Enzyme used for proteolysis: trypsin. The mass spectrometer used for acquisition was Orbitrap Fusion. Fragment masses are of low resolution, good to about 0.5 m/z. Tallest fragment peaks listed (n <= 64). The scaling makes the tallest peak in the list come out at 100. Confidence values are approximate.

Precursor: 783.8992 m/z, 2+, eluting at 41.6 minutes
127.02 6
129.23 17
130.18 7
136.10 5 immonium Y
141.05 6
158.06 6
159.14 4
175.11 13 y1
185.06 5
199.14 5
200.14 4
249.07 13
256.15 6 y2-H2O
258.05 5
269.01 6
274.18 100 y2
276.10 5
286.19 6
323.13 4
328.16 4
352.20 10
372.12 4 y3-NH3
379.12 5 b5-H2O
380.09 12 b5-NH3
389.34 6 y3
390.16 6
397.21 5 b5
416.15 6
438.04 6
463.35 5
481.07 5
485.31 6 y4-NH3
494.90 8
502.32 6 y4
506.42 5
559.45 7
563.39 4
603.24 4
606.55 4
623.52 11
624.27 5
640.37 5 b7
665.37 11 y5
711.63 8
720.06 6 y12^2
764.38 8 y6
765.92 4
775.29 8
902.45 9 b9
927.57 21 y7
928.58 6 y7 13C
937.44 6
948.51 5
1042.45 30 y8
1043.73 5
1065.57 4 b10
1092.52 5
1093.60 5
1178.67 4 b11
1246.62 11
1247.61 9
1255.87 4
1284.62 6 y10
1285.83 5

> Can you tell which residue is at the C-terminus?
That is arginine (R).

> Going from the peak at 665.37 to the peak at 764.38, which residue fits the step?
The gap equals 99.01 and corresponds to valine (V), which has a residue mass of 99.07.

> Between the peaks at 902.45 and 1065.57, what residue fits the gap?
That is a gap of 163.12, so it matches tyrosine (Y) (residue mass 163.06).

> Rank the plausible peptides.
GAGPNKDYVYIDVR
How sure: very strong, 99%